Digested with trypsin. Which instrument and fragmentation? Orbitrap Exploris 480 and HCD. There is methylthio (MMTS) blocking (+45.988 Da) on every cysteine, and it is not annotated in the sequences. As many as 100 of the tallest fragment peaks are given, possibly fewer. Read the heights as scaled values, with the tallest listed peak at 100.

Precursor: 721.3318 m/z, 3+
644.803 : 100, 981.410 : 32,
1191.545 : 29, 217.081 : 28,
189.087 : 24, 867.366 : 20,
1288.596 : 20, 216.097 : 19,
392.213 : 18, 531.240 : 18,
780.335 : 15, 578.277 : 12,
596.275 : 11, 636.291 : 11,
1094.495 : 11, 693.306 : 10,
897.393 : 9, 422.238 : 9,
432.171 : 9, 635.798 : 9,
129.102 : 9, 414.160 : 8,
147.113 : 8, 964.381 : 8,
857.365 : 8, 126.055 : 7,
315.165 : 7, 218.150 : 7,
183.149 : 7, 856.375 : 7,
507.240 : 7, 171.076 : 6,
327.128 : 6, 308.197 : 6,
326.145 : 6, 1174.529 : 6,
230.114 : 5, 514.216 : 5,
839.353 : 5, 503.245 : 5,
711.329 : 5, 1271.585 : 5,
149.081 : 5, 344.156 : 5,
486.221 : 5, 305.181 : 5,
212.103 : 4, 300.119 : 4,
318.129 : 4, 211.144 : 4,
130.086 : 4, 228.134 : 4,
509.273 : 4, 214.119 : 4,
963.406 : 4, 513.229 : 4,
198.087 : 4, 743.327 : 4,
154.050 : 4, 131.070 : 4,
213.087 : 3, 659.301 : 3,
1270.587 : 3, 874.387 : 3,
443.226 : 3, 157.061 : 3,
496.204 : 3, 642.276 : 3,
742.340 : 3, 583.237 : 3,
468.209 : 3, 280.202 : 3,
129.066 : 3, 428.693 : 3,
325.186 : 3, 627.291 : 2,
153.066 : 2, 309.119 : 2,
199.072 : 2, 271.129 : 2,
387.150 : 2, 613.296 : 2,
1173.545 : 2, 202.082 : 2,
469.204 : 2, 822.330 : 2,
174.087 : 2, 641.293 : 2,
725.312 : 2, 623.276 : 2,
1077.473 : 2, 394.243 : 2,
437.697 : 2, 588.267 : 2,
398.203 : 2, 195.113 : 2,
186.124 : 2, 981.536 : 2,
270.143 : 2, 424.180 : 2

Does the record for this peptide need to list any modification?
No, there is none to report.

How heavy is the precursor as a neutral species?
Result 2160.974 Da; calc: (m/z − 1.00728) × 3.

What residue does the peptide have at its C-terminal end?
K, that is, lysine.

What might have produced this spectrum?
SETNVQTNPPLNSSDADSSAK
Estimated confidence: secure
Lower-ranked matches: none

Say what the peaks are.
129.102 -> y1-H2O; 130.086 -> y1-NH3; 147.113 -> y1; 174.087 -> int NS-CO; 183.149 -> int PL-CO; 186.124 -> int NV-CO; 189.087 -> a2; 195.113 -> int PP; 198.087 -> int TN-H2O; 199.072 -> b2-H2O; 202.082 -> int NS; 211.144 -> int PL; 212.103 -> int NP; 214.119 -> int NV; 216.097 -> int TN; 217.081 -> b2; 218.150 -> y2; 228.134 -> int VQ; 230.114 -> int QT; 300.119 -> b3-H2O; 305.181 -> y3; 308.197 -> int PPL; 315.165 -> int TNV; 318.129 -> b3; 325.186 -> int PLN; 326.145 -> int QTN-H2O; 344.156 -> int QTN; 392.213 -> y4; 414.160 -> b4-H2O; 422.238 -> int NPPL; 432.171 -> b4; 443.226 -> int TNVQ; 503.245 -> a5; 507.240 -> y5; 509.273 -> int PPLNS; 513.229 -> b5-H2O; 514.216 -> b5-NH3; 531.240 -> b5; 578.277 -> y6; 596.275 -> y12 2+; 635.798 -> y13-H2O 2+; 636.291 -> y13-NH3 2+; 641.293 -> b6-H2O; 642.276 -> b6-NH3; 644.803 -> y13 2+; 659.301 -> b6; 693.306 -> y7; 742.340 -> b7-H2O; 780.335 -> y8; 856.375 -> b8-H2O; 857.365 -> b8-NH3; 867.366 -> y9; 874.387 -> b8; 963.406 -> y10-H2O; 964.381 -> y10-NH3; 981.410 -> y10; 1077.473 -> y11-NH3; 1094.495 -> y11; 1173.545 -> y12-H2O; 1174.529 -> y12-NH3; 1191.545 -> y12; 1270.587 -> y13-H2O; 1271.585 -> y13-H2O iso1; 1288.596 -> y13

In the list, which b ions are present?
b2, b3, b4, b5, b6 and b8.